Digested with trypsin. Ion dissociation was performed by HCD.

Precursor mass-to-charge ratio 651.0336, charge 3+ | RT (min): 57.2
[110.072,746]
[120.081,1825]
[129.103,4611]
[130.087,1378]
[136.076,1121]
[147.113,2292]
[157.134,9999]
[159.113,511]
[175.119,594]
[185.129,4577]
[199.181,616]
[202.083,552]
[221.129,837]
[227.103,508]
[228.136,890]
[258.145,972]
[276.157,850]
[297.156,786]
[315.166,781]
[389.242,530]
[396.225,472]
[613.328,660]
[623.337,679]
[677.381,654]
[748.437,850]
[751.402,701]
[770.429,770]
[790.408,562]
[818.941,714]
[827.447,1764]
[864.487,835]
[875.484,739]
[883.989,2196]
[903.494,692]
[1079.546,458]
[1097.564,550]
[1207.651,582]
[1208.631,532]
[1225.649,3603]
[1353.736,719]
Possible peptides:
#1 AILNSVKPELLQSFLEK with a sodium ion in place of a proton (+21.982 Da) (unlocalised) - 90%
Labelled peaks:
mz,ion
120.081,F immonium
129.103,y1-H2O
130.087,y1-NH3
147.113,y1
157.134,a2
185.129,b2
202.083,internal NS
228.136,internal LN
258.145,y2-H2O
276.157,y2
297.156,internal LNS-H2O
315.166,internal LNS
389.242,y3
613.328,y10^2
623.337,y5
677.381,y11^2
751.402,y6
770.429,y13^2
818.941,y14-NH3^2
827.447,y14^2
864.487,y7
875.484,y15-NH3^2
883.989,y15^2
1208.631,y10-NH3
1225.649,y10
1353.736,y11